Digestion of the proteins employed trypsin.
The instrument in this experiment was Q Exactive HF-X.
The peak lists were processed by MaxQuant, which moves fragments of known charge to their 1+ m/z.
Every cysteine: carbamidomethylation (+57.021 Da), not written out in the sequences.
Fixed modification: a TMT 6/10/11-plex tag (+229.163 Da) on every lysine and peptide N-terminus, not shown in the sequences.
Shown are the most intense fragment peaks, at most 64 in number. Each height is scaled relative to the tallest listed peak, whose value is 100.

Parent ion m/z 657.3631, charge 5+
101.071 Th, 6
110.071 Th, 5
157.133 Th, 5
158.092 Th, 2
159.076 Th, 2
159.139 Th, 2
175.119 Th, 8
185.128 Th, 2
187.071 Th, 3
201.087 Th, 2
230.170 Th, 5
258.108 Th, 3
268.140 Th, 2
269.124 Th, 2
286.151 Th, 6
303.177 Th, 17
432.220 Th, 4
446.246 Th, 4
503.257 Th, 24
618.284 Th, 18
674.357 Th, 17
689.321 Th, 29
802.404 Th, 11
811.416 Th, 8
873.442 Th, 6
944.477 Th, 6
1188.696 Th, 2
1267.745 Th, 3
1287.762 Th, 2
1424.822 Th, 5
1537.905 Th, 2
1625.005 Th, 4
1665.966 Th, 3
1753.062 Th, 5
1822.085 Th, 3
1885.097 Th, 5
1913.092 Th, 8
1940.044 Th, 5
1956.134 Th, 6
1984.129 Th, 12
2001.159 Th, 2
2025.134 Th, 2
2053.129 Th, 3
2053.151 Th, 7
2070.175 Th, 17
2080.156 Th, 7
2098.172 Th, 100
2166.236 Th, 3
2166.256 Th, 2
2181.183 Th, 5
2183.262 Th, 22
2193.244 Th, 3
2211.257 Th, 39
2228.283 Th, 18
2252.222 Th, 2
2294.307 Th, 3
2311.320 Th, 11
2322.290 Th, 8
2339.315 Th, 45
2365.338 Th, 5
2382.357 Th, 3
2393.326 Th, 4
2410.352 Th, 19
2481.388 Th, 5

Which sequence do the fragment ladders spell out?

For the precursor at m/z 657.3631 in charge state 5+, the neutral mass is 3281.779 Da.

Here is the y series, read from the C-terminus and starting from water plus a proton (19.018):
y1 175.119: +156.101 = R
y2 303.177: +128.058 = Q
y3 432.220: +129.043 = E
y4 503.257: +71.037 = A
y5 618.284: +115.027 = D
y6 689.321: +71.037 = A
y7 802.404: +113.083 = L/I
y8 873.442: +71.038 = A
y9 944.477: +71.035 = A
Spacing between the final y ion and MH+: 2338.31 = a gap of unknown composition

The b ions, taken from the N-terminus, build up from a proton (1.007):
b2 446.246: +445.239 = a gap that fits D + T, or E + S, after taking off the terminal +229.16 (order open)
b4 674.357: +228.111 = a gap that fits D + L/I, or E + V, or M + P (order open)
b5 811.416: +137.059 = H
b7 1267.745: +456.329 = a gap that fits K(+229.16) + V (order open)
b8 1625.005: +357.260 = K(+229.16)
b9 1753.062: +128.057 = Q
b10 1913.092: +160.030 = C(+57.02)
b11 1984.129: +71.037 = A
b12 2098.172: +114.043 = N
b13 2211.257: +113.085 = L/I
b14 2339.315: +128.058 = Q
b15 2410.352: +71.037 = A
b16 2481.388: +71.036 = A

Sequence with mass gaps: <445.239><228.111>H<456.329>KQCANLQAALADAEQR. Leu and Ile weigh the same, so both are written L.

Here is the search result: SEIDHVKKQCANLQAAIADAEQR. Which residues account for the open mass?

445.239 = [TMT6plex]-SE (calculated 445.238)
228.111 = ID (calculated 228.111)
456.329 = VK[TMT6plex] (calculated 456.326)
Whole peptide: calculated 3281.776 Da, measured 3281.779.

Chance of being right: 99%
Ions assigned: b12 2098.172; b14 2339.315; b13 2211.257; y6 689.321; y4 503.257; a13 2183.262; b15 2410.352; y5 618.284; y2 303.177; a12 2070.175; b4 674.357; b11 1984.129; a14 2311.320; y7 802.404; y1 175.119; b10 1913.092; b14-NH3 2322.290; b5 811.416; b12-H2O 2080.156; a11 1956.134; immonium Q 101.071; y2-NH3 286.151; y9 944.477; y8 873.442; b9 1753.062; a10 1885.097; b16 2481.388; immonium H 110.071; internal AI-CO 157.133; tag ion 230.170; b15-NH3 2393.326; b8 1625.005; y3 432.220; b2 446.246; internal AD 187.071; b13-H2O 2193.244; b7 1267.745; internal EQ 258.108; a15 2382.357; y1-NH3 158.092; internal AI 185.128; internal AD-CO 159.076; internal AE 201.087